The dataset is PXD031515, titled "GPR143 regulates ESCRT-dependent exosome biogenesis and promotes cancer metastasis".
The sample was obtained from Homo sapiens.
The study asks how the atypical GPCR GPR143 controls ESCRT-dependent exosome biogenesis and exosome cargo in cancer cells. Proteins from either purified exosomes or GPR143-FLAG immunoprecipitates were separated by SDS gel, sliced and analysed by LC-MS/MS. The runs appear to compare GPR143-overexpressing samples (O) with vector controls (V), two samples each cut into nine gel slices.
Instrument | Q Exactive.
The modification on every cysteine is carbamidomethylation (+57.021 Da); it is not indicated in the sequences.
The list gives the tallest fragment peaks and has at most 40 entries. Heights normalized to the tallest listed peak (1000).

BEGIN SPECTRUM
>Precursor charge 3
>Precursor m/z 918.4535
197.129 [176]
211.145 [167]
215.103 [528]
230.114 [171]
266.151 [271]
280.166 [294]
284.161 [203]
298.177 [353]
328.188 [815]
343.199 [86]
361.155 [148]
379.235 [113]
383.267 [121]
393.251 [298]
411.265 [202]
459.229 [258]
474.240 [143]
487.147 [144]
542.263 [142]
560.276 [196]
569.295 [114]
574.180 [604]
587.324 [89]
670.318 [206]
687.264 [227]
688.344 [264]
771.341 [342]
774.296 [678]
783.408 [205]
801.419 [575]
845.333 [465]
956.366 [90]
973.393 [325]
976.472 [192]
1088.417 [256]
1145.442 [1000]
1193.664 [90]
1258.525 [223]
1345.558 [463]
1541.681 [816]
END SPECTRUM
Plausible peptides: no confident match
Neutral mass: 2752.339 Da